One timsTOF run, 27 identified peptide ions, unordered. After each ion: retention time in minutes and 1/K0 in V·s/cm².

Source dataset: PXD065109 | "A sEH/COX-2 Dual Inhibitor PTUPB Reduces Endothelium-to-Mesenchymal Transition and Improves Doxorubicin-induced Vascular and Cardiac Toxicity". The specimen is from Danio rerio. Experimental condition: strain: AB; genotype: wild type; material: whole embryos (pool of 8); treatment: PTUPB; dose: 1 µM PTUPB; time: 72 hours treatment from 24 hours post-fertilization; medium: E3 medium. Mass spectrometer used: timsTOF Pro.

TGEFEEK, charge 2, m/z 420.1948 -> 1/K0 0.745, RT 18.6 min
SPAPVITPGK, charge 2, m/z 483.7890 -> 1/K0 0.784, RT 26.7 min
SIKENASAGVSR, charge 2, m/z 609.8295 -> 1/K0 0.887, RT 19.1 min
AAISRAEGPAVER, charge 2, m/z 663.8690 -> 1/K0 0.937, RT 22.5 min
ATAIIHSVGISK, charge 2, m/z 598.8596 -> 1/K0 0.910, RT 30.0 min
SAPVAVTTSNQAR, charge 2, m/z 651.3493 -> 1/K0 0.927, RT 23.2 min
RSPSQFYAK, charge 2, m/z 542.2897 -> 1/K0 0.864, RT 22.1 min
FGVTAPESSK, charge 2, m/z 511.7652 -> 1/K0 0.805, RT 26.4 min
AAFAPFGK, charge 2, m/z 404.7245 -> 1/K0 0.715, RT 34.9 min
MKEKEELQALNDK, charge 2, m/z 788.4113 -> 1/K0 1.001, RT 24.6 min
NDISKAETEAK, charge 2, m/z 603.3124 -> 1/K0 0.921, RT 19.7 min
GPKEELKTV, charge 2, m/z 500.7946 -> 1/K0 0.784, RT 22.9 min
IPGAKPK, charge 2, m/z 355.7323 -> 1/K0 0.702, RT 15.8 min
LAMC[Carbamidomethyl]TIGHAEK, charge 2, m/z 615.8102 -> 1/K0 0.925, RT 26.4 min
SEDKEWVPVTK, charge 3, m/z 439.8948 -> 1/K0 0.737, RT 28.6 min
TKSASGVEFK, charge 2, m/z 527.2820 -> 1/K0 0.842, RT 21.0 min
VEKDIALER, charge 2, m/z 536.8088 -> 1/K0 0.829, RT 23.9 min
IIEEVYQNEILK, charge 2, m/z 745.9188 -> 1/K0 0.995, RT 58.8 min
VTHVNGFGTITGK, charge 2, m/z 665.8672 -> 1/K0 0.928, RT 29.6 min
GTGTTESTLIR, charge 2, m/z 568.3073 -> 1/K0 0.844, RT 26.5 min
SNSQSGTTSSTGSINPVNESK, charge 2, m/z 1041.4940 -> 1/K0 1.123, RT 24.5 min
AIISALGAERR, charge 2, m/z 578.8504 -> 1/K0 0.910, RT 30.5 min
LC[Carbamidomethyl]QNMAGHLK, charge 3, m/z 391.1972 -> 1/K0 0.698, RT 23.3 min
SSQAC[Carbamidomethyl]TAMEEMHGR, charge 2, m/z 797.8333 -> 1/K0 1.015, RT 24.8 min
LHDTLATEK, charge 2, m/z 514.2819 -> 1/K0 0.822, RT 20.7 min
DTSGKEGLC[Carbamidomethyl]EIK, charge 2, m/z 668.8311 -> 1/K0 0.935, RT 24.4 min
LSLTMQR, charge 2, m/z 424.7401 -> 1/K0 0.745, RT 30.7 min